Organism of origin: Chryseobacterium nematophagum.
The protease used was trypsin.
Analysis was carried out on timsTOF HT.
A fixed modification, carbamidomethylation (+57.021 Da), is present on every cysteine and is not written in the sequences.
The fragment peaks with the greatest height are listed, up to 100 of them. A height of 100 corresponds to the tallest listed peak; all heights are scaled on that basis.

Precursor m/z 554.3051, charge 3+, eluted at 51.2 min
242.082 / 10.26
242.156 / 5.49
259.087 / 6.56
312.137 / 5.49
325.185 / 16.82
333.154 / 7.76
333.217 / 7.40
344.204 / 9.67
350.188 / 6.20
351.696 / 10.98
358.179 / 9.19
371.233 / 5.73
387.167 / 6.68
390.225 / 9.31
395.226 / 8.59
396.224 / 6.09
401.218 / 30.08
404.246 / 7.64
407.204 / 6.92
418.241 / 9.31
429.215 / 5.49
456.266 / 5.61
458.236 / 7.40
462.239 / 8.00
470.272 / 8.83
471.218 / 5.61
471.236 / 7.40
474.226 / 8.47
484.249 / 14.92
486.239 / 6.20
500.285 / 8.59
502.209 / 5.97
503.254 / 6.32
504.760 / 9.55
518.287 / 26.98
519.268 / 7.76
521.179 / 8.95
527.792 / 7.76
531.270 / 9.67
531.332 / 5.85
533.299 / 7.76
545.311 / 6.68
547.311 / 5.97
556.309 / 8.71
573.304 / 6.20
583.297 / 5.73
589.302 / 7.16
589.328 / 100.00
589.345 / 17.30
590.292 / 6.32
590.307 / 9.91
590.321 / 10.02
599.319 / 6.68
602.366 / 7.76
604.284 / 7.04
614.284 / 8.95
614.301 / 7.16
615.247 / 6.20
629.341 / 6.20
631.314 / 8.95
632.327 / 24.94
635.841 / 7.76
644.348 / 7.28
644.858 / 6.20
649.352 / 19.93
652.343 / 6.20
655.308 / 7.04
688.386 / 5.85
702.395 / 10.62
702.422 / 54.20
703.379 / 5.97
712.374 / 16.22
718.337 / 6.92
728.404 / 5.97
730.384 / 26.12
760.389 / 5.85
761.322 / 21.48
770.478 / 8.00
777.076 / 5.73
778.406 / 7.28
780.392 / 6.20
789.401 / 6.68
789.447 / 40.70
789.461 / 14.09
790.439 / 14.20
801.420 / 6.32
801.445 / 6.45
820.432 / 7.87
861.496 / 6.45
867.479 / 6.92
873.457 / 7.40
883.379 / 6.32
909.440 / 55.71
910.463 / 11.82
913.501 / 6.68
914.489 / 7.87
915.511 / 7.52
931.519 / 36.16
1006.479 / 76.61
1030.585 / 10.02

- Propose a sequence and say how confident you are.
  GGAGLQFVAASIANSGLK
ID confidence: 0.99

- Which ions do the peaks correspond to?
    404.246 y4
  518.287 y5 +N
  589.328 y6 +A
  702.422 y7 +I
  789.447 y8 +S
  395.226 y8++
  931.519 y10 +AA
  1030.585 y11 +V
  484.249 b6
  631.314 b7 +F
  730.384 b8 +V
  801.420 b9 +A
  500.285 y5-H2O
  913.501 y10-H2O
  914.489 y10-NH3
  644.348 y13-H2O++
  644.858 y13-NH3++
  614.301 b7-NH3
  712.374 b8-H2O
  702.395 a8

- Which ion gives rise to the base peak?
  m/z 589.328 is assigned as y6, that is, the last 6 residues (ANSGLK), charge 1+.

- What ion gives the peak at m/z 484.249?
  Peak m/z 484.249 -> b6: the first 6 residues (GGAGLQ), charge 1+.

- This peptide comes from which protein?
  Uncharacterized protein (D1631_02835, A0A3M7TBQ4), residues 364 to 381; number of other genes with the same peptide: 1.